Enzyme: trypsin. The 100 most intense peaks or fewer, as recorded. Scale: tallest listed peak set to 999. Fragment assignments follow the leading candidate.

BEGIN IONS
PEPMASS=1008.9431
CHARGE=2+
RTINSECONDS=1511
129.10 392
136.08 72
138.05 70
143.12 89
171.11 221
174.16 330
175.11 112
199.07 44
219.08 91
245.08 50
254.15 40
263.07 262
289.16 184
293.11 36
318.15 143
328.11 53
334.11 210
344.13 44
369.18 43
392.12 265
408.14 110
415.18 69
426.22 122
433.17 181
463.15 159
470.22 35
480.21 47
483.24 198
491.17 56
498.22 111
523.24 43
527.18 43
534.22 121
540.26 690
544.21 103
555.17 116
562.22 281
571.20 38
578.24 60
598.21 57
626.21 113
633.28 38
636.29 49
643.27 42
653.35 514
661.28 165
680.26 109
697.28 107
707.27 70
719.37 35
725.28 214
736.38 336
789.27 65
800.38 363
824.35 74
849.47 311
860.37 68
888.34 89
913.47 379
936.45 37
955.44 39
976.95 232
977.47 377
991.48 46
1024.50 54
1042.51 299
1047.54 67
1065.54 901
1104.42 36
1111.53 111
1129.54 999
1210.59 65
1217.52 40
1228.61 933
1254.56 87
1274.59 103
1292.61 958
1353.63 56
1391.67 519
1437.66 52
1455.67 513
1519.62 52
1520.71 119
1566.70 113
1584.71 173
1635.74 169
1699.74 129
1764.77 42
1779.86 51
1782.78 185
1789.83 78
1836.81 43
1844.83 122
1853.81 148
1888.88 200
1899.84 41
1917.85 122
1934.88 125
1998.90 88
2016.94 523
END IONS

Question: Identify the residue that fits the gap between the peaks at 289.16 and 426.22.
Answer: The residue mass of histidine (H) is 137.06, which matches the gap of 137.06.

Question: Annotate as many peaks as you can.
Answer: y2 (289.16), y3 (426.22), y4 (483.24), y5 (540.26), y6 (653.35), y7 (800.38), y8 (913.47), y9 (1042.51), y10 (1129.54), y11 (1292.61), y12 (1455.67), y13 (1584.71), y14 (1699.74), b2 (171.11), b3 (318.15), b4 (433.17), b5 (562.22), b6 (725.28), b7 (888.34), b9 (1104.42), y5-NH3 (523.24), y7-CH4SO (736.38), y8-CH4SO (849.47), y9-H2O (1024.50), y10-CH4SO (1065.54), y10-H2O (1111.53), y11-CH4SO (1228.61), y11-H2O (1274.59), y12-CH4SO (1391.67), y12-H2O (1437.66), y13-CH4SO (1520.71), y13-H2O (1566.70), y14-CH4SO (1635.74), y15-CH4SO (1782.78), y16-CH4SO (1853.81), b3-CH4SO (254.15), b4-CH4SO (369.18), b5-CH4SO (498.22), b5-H2O (544.21), b6-CH4SO (661.28), b6-H2O (707.27), b7-CH4SO (824.35), a2 (143.12), a5 (534.22), a6 (697.28), prec-CH4SO 2+ (976.95), internal AM[+15.9949] (219.08), internal M[+15.9949]D (263.07), internal EY (293.11), internal AM[+15.9949]D (334.11), internal DEY (408.14), internal AM[+15.9949]DE (463.15), internal M[+15.9949]DEY (555.17), internal DEYY (571.20), imm Y (136.08)

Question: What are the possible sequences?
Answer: VAM[+15.9949]DEYYSELM[+15.9949]LGGHNR
Confidence: firm, 99%

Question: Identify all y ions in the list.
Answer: y2, y3, y4, y5, y6, y7, y8, y9, y10, y11, y12, y13 and y14.

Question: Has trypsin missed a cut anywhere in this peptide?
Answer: No missed sites.

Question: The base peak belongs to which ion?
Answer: That's y10 at m/z 1129.54, in other words the last 10 residues (SELMLGGHNR), charge 1+.